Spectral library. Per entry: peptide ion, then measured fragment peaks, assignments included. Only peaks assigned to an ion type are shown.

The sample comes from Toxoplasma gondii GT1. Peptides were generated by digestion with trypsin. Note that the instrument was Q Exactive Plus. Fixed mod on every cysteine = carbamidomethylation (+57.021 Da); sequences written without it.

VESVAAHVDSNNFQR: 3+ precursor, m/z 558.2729
<peaks>
120.081 | 0.45 imm. F
159.112 | 0.14 internal-SV-28
175.119 | 0.47 y1
187.108 | 0.20 internal-SV
201.123 | 1.00 a2
209.103 | 0.33 internal-AH
229.118 | 0.46 b2
258.145 | 0.26 internal-SVA
280.139 | 0.14 internal-AAH
594.284 | 0.14 y10^2+
629.800 | 0.27 y11^2+
722.850 | 0.41 y13^2+
765.357 | 0.41 y6
787.376 | 0.15 y14^2+
880.386 | 0.70 y7
979.455 | 0.66 y8
1116.517 | 0.40 y9
</peaks>
Conf.: near certain